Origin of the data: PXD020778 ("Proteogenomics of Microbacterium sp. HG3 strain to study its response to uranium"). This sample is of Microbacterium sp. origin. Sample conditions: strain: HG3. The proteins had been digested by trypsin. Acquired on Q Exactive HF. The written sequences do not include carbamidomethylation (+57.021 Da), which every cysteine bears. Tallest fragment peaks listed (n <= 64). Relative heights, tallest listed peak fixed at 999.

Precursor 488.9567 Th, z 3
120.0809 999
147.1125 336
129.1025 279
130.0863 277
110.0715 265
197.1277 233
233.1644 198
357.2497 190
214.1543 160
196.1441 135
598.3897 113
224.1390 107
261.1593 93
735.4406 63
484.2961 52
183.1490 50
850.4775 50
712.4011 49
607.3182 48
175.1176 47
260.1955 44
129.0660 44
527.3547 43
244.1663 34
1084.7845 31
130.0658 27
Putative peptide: QLFLIDHAGLPLK (0.99)
Modified residues: none
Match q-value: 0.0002
Precursor neutral mass: 1463.848 Da
Stretches of unproven order: Q1-I5, G9-L10
Peak assignments:
120.0809 999 (imm(F))
147.1125 336 (y1)
129.1025 279 (y1-H2O)
130.0863 277 (y1-NH3)
110.0715 265 (imm(H))
197.1277 233 (none)
233.1644 198 (internal-LF-CO)
357.2497 190 (y3)
214.1543 160 (a2)
196.1441 135 (none)
598.3897 113 (y6)
224.1390 107 (b2-H2O)
261.1593 93 (internal-LF)
735.4406 63 (y7)
484.2961 52 (b4-H2O)
183.1490 50 (none)
850.4775 50 (y8)
712.4011 49 (b6-H2O)
607.3182 48 (none)
175.1176 47 (none)
260.1955 44 (y2)
129.0660 44 (internal-AG)
527.3547 43 (y5)
244.1663 34 (none)
1084.7845 31 (none)
130.0658 27 (none)